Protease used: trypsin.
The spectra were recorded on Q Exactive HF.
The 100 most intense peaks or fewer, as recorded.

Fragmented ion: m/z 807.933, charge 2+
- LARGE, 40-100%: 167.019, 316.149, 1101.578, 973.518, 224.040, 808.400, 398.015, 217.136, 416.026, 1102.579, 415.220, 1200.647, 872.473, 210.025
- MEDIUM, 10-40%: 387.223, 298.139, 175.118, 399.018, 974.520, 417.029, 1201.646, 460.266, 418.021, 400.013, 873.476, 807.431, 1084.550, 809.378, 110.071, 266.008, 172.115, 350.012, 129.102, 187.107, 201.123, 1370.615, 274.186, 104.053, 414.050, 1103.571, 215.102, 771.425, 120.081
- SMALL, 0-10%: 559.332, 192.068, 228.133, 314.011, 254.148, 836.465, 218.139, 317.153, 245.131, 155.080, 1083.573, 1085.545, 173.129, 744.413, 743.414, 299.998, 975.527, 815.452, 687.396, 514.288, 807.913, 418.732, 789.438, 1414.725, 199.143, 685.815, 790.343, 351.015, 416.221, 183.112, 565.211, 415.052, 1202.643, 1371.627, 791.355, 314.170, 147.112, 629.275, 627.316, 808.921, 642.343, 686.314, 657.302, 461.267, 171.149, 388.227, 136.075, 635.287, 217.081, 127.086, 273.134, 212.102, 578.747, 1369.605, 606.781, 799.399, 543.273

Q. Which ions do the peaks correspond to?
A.
y1: 175.118
y2: 274.186
y3: 460.266
y4: 559.332
y5: 687.396
y6: 815.452
y7: 872.473
y8: 973.518
y9: 1101.578
y10: 1200.647
b2: 201.123
b3: 316.149
b4: 415.220
b5: 514.288
b6: 642.343
y9-H2O: 1083.573
y9-NH3: 1084.550
b2-H2O: 183.112
b3-H2O: 298.139
a2: 173.129
a4: 387.223
DVV internal: 314.170
b3 13C: 317.153
a4 13C: 388.227
b4 13C: 416.221
y3 13C: 461.267
y7 13C: 873.476
y8 13C: 974.520
y8 13C2: 975.527
y9-NH3 13C: 1085.545
y9 13C: 1102.579
y10 13C: 1201.646
y10 13C2: 1202.643

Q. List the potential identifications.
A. VTDVVQTGQQVWVR (confidence 99%)

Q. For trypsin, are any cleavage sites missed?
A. Missed cleavages: none.

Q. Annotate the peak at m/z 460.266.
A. m/z 460.266 represents y3, namely the last 3 residues (WVR), charge 1+.

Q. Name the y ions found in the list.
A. y1, y2, y3, y4, y5, y6, y7, y8, y9 and y10.

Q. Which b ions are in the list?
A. b2, b3, b4, b5 and b6.